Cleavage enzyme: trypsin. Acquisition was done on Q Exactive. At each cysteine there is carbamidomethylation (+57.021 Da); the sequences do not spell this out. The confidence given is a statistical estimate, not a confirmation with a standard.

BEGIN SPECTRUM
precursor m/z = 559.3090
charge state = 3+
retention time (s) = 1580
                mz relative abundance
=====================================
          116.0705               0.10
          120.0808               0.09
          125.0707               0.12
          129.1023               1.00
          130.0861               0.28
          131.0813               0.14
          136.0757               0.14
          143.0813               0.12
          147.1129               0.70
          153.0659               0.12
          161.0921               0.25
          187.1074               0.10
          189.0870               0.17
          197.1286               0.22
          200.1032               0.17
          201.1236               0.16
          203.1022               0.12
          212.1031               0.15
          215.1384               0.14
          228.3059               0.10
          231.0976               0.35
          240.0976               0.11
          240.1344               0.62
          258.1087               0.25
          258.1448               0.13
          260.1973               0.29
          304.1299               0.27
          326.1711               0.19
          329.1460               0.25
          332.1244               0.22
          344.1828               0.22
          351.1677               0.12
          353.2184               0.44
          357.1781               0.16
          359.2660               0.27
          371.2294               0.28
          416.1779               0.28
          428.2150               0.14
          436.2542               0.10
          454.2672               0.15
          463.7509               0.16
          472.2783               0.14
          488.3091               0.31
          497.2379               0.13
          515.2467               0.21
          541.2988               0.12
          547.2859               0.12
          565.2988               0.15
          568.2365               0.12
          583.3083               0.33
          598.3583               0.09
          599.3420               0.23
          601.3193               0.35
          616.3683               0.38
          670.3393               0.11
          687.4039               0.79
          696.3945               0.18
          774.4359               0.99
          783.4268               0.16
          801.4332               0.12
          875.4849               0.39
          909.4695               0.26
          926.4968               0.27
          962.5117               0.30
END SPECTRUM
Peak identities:
147.1129: y1 +K
260.1973: y2 +I
359.2660: y3 +V
488.3091: y4 +E
616.3683: y5 +Q
687.4039: y6 +A
774.4359: y7 +S
875.4849: y8 +T
962.5117: y9 +S
258.1448: b2 +EK
371.2294: b3 +I
472.2783: b4 +T
601.3193: b5 +E
801.4332: b7 +LS
129.1023: y1-H2O
130.0861: y1-NH3
598.3583: y5-H2O
599.3420: y5-NH3
240.1344: b2-H2O
353.2184: b3-H2O
454.2672: b4-H2O
583.3083: b5-H2O
696.3945: b6-H2O
783.4268: b7-H2O
161.0921: int ST-CO
189.0870: int ST
197.1286: int IT-H2O
200.1032: int AQ
201.1236: int LS
203.1022: int TE-CO
215.1384: int IT
231.0976: int TE
240.0976: int QE-H2O
258.1087: int QE
326.1711: int ITE-H2O
329.1460: int AQE
344.1828: int ITE
357.1781: int QEV
416.1779: int SAQE
428.2150: int AQEV
Ranking:
1) EKITELSTSAQEVIK [almost certain]
Formula: C72H126N18O27
Precursor error: +0.7 ppm
Precursor neutral mass: 1674.905 Da
Residues whose order the peaks leave open: E1-K2